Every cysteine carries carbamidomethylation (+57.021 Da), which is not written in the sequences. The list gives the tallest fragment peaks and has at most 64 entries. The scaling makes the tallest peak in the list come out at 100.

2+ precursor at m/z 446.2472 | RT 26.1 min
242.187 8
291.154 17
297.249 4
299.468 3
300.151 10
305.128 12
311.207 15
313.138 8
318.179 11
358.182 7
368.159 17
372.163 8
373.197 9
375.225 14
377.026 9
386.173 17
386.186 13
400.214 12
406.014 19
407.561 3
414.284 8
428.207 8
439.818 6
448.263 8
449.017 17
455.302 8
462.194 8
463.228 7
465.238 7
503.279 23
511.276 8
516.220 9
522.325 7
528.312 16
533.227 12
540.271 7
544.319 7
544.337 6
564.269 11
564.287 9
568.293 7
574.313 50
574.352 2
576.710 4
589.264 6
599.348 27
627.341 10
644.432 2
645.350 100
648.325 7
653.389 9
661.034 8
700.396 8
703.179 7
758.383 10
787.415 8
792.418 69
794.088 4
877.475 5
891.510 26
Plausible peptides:
1. VFAAGADIK (99%)
Modified residues: none
Formula: C41H66N10O12
Monoisotopic mass: 890.4862 Da
Explained intensity: 38%
Cleavages seen: 5 of 8
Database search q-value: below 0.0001
Ions assigned: y3 at 375.23, y5 at 503.28, y6 at 574.31, y7 at 645.35, y8 at 792.42, b3 at 318.18, y2-18 at 242.19, y7-18 at 627.34, int ADI at 300.15

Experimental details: The biological source of the sample is Bos taurus. Enzymatic digestion was performed using trypsin. Spectra from timsTOF.